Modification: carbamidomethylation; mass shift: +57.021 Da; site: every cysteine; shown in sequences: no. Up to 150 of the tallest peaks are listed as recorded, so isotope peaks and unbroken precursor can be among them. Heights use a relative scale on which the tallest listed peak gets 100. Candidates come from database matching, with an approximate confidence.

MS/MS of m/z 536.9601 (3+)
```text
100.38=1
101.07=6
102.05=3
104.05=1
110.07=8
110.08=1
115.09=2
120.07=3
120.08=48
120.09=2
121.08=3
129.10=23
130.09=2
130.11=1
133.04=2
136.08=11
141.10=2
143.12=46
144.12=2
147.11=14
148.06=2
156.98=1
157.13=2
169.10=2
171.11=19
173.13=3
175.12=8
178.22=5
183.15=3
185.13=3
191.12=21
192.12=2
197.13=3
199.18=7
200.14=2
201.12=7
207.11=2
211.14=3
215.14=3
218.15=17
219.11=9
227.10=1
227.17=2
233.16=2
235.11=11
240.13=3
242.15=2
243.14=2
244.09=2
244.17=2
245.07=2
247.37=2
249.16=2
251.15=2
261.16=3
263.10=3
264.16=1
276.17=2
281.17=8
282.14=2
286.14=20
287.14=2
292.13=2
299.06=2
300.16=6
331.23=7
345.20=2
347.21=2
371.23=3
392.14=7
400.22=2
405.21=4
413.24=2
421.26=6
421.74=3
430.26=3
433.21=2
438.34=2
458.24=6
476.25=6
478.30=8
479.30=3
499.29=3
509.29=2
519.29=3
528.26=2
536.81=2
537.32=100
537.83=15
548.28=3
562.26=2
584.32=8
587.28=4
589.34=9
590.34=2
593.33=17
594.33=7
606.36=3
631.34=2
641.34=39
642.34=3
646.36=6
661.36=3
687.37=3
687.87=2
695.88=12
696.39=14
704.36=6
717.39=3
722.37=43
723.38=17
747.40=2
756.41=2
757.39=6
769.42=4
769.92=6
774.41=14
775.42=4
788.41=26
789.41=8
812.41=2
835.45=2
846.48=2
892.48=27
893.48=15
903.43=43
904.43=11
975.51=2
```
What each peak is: 147.11 is y1 +K, 218.15 is y2 +A, 331.23 is y3 +I, 478.30 is y4 +F, 593.33 is y5 +D, 722.37 is y6 +E, 835.45 is y7 +L, 892.48 is y8 +G, 695.88 is y12 2+, 769.42 is y13 2+ +F, 219.11 is b2 +AF, 347.21 is b3 +K, 476.25 is b4 +E, 589.34 is b5 +L, 717.39 is b6 +Q, 774.41 is b7 +G, 129.10 is y1-H2O, 130.09 is y1-NH3, 200.14 is y2-H2O, 201.12 is y2-NH3, 704.36 is y6-H2O, 458.24 is b4-H2O, 756.41 is b7-H2O, 757.39 is b7-NH3, 687.37 is b12-H2O 2+, 191.12 is a2, 143.12 is internal GL-CO, 157.13 is internal IA-CO, 171.11 is internal GL, 185.13 is internal IA, 215.14 is internal EL-CO, 233.16 is internal FI-CO, 235.11 is internal DF-CO, 242.15 is internal LQ, 243.14 is internal EL, 245.07 is internal ED, 261.16 is internal FI, 263.10 is internal DF, 276.17 is internal FK, 282.14 is internal GLE-H2O, 300.16 is internal GLE, 371.23 is internal KEL, 392.14 is internal EDF, 405.21 is internal FKE, 499.29 is internal KELQ, 101.07 is Imm-Q, 102.05 is Imm-E, 120.08 is Imm-F, 121.08 is Imm-F isotope, 130.11 is y1-H2O isotope, 144.12 is internal GL-CO isotope, 192.12 is a2 isotope, 479.30 is y4 isotope, 590.34 is b5 isotope, 594.33 is y5 isotope, 687.87 is b12-H2O 2+ isotope, 696.39 is y12 2+ isotope, 723.38 is y6 isotope, 769.92 is y13 2+ isotope, 775.42 is b7 isotope, 893.48 is y8 isotope
Putative peptide: AFKELQGLEDFIAK (confident, 99%)
Molecular formula: C75H117N17O22; Calculated monoisotopic mass: 1607.8559 Da; Precursor mass error: +1.6 ppm; Explained intensity: 55%; Observed mass: 1607.858 Da

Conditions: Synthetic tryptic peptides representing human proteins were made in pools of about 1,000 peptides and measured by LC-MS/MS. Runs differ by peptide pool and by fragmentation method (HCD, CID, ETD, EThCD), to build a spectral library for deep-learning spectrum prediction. The sample: run type: standard; material: synthetic tryptic peptide pool. Data were collected with HCD fragmentation on Orbitrap Fusion ETD. Sample: chemically synthesised peptides.